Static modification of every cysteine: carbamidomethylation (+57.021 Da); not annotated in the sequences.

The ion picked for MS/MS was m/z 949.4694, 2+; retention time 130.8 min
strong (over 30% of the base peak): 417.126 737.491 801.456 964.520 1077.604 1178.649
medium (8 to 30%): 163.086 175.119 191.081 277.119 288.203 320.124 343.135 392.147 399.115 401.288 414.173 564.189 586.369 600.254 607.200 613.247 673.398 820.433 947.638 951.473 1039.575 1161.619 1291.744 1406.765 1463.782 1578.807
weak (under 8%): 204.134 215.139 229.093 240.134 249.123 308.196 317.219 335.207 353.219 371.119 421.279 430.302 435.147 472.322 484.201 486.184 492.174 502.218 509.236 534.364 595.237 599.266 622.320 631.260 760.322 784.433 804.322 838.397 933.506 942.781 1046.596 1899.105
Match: (+43.01)-FEDGDLTLYQSNAILR 90%
Elemental formula: C83H128N22O29
Explained intensity: 62%
Bonds covered: 15 of 15
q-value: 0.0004
Explained peaks:
m/z 175.119: y1
m/z 288.203: y2
m/z 401.288: y3
m/z 472.322: y4
m/z 586.369: y5
m/z 673.398: y6
m/z 801.456: y7
m/z 964.520: y8
m/z 1077.604: y9
m/z 1178.649: y10
m/z 1291.744: y11
m/z 1406.765: y12
m/z 1463.782: y13
m/z 1578.807: y14
m/z 191.081: b1
m/z 320.124: b2
m/z 435.147: b3
m/z 492.174: b4
m/z 607.200: b5
m/z 784.433: y7-NH3
m/z 1161.619: y10-NH3
m/z 163.086: a1
m/z 215.139: internal LT
m/z 417.126: internal EDGD

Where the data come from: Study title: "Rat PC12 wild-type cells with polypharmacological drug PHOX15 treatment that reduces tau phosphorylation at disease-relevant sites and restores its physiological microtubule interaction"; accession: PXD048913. The sample was taken from Rattus norvegicus. Proteolysis: trypsin. These spectra were measured on Q Exactive.